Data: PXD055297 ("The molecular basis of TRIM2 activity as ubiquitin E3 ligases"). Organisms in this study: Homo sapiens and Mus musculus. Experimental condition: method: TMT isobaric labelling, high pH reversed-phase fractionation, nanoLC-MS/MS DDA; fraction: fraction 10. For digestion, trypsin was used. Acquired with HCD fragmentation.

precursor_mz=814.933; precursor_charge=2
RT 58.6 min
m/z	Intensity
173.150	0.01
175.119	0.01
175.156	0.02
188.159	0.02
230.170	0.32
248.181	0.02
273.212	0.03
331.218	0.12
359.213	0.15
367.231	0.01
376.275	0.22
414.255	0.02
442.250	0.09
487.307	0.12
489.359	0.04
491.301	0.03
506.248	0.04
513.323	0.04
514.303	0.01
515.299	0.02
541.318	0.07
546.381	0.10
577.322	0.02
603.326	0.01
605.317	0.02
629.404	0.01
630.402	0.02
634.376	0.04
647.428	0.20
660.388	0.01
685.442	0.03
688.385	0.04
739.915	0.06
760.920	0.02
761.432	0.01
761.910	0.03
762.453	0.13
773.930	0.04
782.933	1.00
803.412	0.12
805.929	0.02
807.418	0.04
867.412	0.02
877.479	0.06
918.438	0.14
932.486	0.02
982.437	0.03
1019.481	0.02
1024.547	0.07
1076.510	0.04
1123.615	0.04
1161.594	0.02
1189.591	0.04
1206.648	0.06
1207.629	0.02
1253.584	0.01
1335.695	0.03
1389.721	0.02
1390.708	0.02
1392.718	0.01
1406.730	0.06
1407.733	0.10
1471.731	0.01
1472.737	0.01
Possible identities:
  (+229.16)-EM(+15.99)VFDDTGLK(+229.16), probability 99%
Formula: C66[13C]8H119N13[15N]2O23S | Cleavages seen: 9 of 9 | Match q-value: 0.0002 | Protein's organism: Mus musculus | Precursor neutral mass: 1627.851 Da | Residues whose order the peaks leave open: none
Peak assignments: parent-CH4SO^2 at 782.933 | cleaved tag at 230.170 | y1 at 376.275 | y4 at 647.428 | b1 at 359.213 | b6-CH4SO at 918.438 | y5 at 762.453 | a1 at 331.218 | b5-CH4SO at 803.412 | y3 at 546.381 | b2-CH4SO at 442.250 | y7 at 1024.547 | b3-CH4SO at 541.318 | y9-CH4SO at 1206.648 | y6 at 877.479 | b8-CH4SO at 1076.510 | y8 at 1123.615 | y2 at 489.359 | b9-CH4SO at 1189.591 | b2 at 506.248 | b4-CH4SO at 688.385 | b6 at 982.437 | a3 at 577.322 | b3 at 605.317 | b5 at 867.412 | parent-H2O^2 at 805.929 | y4-NH3 at 630.402 | b7-CH4SO at 1019.481 | b9 at 1253.584